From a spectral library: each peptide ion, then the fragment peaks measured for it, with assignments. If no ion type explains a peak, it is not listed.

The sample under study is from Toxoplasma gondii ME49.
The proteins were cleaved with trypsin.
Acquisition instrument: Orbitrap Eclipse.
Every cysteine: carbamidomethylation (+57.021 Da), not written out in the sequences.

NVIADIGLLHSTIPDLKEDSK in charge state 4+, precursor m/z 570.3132
129.102	10	y1-H2O+
157.133	11	internal IA-CO
185.128	11	internal IA
186.124	100	a2+
214.119	34	b2+
234.145	28	y2+
300.156	14	internal IAD
327.202	7	b3+
360.201	13	y6++
466.241	21	y8++
478.216	12	y4+
606.313	9	y5+
651.347	8	y18+++
685.352	17	y12++
698.337	11	internal PDLKED
719.392	16	y6+
826.947	30	y15++
834.423	8	y7+
883.489	15	y16++
931.472	58	y8+
941.002	27	y17++
976.519	26	y18++
1145.605	8	y10+
1232.633	19	y11+
Reliability: very strong